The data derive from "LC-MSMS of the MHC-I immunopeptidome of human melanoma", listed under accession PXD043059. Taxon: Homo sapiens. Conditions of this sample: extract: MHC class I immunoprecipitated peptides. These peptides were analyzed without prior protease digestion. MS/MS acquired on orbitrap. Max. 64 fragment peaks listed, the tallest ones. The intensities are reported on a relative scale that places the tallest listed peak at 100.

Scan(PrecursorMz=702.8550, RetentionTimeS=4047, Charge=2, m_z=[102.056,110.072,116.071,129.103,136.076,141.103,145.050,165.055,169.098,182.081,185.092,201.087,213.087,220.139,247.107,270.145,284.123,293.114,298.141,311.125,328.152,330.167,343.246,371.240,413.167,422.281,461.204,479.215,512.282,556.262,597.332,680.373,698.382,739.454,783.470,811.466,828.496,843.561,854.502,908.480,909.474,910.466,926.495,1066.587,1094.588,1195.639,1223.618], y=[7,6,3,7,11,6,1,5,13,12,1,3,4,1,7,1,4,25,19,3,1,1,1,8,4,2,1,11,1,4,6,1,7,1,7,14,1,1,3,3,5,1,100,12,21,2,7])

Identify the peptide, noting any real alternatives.
RTLPETLDPAEY
Estimated confidence: 99%

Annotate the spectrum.
926.50 b8
293.11 y2-H2O
1094.59 b10
298.14 internal-PAE
811.47 b7
169.10 internal-PA
182.08 y1
1066.59 a10
479.22 y4
136.08 immonium Y
371.24 b3
1223.62 b11
698.38 b6
783.47 a7
102.06 immonium E
141.10 internal-PA-CO
597.33 b5
909.47 b8-NH3
556.26 internal-PETLD
284.12 internal-DPA
413.17 internal-DPAE
213.09 internal-DP
908.48 b8-H2O
201.09 internal-AE
311.13 y2
1195.64 a11
680.37 b6-H2O
185.09 internal-DP-CO
330.17 internal-TLD
343.25 a3
328.15 internal-PET
512.28 b9²⁺
461.20 y4-H2O

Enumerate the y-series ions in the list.
y1, y2 and y4.

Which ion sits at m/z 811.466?
The signal at m/z 811.466 is annotated b7: the first 7 residues (RTLPETL), charge 1+.

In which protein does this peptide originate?
NADH dehydrogenase [ubiquinone] 1 beta subcomplex subunit 4 (NDUFB4, O95168), residues 12 to 23.

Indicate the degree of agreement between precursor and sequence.
Computed m/z 702.8539, giving +1.6 ppm error.